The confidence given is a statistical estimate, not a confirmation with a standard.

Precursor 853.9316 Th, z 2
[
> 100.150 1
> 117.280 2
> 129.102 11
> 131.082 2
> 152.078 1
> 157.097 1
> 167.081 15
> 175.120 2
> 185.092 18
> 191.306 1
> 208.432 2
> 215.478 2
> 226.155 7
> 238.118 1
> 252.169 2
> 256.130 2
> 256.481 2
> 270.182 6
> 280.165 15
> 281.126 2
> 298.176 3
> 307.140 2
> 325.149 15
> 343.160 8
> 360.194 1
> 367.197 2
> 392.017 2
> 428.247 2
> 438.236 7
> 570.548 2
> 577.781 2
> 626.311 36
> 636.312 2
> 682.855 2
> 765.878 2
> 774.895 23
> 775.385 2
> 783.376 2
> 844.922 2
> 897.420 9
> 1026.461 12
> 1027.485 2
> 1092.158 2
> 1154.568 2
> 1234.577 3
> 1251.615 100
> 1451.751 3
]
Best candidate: SAPSIPKENFSC[+57.0215]LTR (0.99)
Mods: carbamidomethylation on C12 | Mass error: +1.7 ppm | Explained intensity: 86% | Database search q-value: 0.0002 | Measured neutral mass: 1705.849 Da | Order taken from the database: S1-A2, S11-T14
Marked peaks: 175.120 [y1]; 636.312 [y5]; 783.376 [y6]; 897.420 [y7]; 1026.461 [y8]; 1154.568 [y9]; 577.781 [y9^2+]; 1251.615 [y10]; 626.311 [y10^2+]; 682.855 [y11^2+]; 1451.751 [y12]; 774.895 [y13^2+]; 256.130 [b3]; 343.160 [b4]; 1234.577 [y10-NH3]; 765.878 [y13-H2O^2+]; 238.118 [b3-H2O]; 325.149 [b4-H2O]; 438.236 [b5-H2O]; 131.082 [a2]; 844.922 [parent-H2O^2+]; 157.097 [PS-CO internal]; 167.081 [PS-H2O internal]; 185.092 [PS internal]; 226.155 [PK internal]; 280.165 [PSI-H2O internal]; 298.176 [PSI internal]

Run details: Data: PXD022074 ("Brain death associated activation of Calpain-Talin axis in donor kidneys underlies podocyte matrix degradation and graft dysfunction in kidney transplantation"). organism=Homo sapiens. The sample: run type: fraction series; material: kidney cortex biopsy, pooled; fraction: gel slice 17. Cleaved with trypsin. The mass spectrometer was Q Exactive HF.